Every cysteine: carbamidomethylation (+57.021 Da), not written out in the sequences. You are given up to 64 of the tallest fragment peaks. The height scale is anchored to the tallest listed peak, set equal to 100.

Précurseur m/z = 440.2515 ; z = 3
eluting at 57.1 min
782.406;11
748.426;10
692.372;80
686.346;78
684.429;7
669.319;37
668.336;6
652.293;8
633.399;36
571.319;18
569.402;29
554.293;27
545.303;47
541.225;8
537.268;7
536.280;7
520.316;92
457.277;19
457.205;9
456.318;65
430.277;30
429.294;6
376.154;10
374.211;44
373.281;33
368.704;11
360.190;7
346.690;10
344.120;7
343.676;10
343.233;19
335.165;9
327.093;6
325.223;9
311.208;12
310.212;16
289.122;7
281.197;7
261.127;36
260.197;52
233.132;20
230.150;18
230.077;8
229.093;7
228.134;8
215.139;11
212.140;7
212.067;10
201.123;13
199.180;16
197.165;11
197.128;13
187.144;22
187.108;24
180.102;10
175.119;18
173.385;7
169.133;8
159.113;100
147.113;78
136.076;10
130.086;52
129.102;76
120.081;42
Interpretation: KTLNNDIM[Oxidation]LIK
Match confidence: almost certain
Mods: oxidation on M8; Calculated mass: 1317.7326 Da; Share of listed intensity explained: 68%; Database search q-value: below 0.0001; Order not shown by the fragments: K1-T2
Fragment ions:
782.406;11 b7-NH3
748.426;10 y6
692.372;80 none
686.346;78 b6
684.429;7 y6-CH4SO
669.319;37 b6-NH3
668.336;6 b6-H2O
652.293;8 none
633.399;36 y5
571.319;18 b5
569.402;29 y5-CH4SO
554.293;27 b5-NH3
545.303;47 y9++
541.225;8 none
537.268;7 none
536.280;7 none
520.316;92 y4
457.277;19 b4
457.205;9 internal-LNND
456.318;65 y4-CH4SO
430.277;30 none
429.294;6 none
376.154;10 internal-DIM[Oxidation]
374.211;44 internal-IM[Oxidation]L
373.281;33 y3
368.704;11 none
360.190;7 none
346.690;10 none
344.120;7 internal-NND
343.676;10 b6++
343.233;19 b3
335.165;9 b6-NH3++
327.093;6 none
325.223;9 b3-H2O
311.208;12 none
310.212;16 none
289.122;7 none
281.197;7 none
261.127;36 internal-IM[Oxidation]
260.197;52 y2
233.132;20 internal-IM[Oxidation]-CO
230.150;18 b2
230.077;8 internal-ND
229.093;7 internal-NN
228.134;8 internal-LN
215.139;11 internal-TL
212.140;7 b2-H2O
212.067;10 none
201.123;13 none
199.180;16 none
197.165;11 none
197.128;13 internal-TL-H2O
187.144;22 y3++
187.108;24 none
180.102;10 none
175.119;18 none
173.385;7 none
169.133;8 none
159.113;100 none
147.113;78 y1
136.076;10 none
130.086;52 y1-NH3
129.102;76 y1-H2O
120.081;42 none

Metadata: Experimental condition: organism: human gut microbiota; material: fecal microbes (stool). Proteins were proteolysed with trypsin. Run on Orbitrap Fusion, fragmented with HCD.